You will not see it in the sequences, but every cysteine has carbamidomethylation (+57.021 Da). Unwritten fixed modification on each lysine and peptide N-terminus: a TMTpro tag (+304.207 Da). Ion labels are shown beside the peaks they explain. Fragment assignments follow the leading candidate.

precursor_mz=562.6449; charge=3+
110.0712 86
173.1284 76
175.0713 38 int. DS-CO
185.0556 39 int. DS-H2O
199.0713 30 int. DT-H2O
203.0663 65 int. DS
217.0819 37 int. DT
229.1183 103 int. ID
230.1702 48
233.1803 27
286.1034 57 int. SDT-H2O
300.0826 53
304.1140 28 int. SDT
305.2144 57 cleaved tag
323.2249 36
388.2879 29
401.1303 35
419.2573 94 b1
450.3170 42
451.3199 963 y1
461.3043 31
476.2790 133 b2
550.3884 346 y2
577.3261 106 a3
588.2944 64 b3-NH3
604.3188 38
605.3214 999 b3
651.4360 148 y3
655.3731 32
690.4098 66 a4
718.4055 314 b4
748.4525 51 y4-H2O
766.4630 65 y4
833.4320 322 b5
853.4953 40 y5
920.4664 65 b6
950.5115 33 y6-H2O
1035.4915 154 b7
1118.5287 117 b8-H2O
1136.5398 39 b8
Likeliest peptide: NGEIDSDTVK
Match probability: 0.99
Could also be: none
Mods: only the fixed ones | Chemical formula: C59[13C]14H122N14[15N]4O26 | Mass error: -0.0 ppm | Intensity explained: 90% | Backbone bonds with an ion: 9 of 9 | From protein: ATP-dependent 6-phosphofructokinase, platelet type (Pfkp, P47860) | Position in protein: 151-160 | Neutral mass: 1684.913 Da | Stretches of unproven order: none

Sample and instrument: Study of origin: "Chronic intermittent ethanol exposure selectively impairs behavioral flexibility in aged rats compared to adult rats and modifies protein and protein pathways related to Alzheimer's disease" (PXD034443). The sample material stems from Rattus norvegicus. Experimental condition: material: hippocampus; time: young adult (8 weeks old at start); tmt mix: ethanol gavage and water gavage rats; fraction: 14. Protein cleavage by trypsin. The spectra were recorded on Q Exactive HF.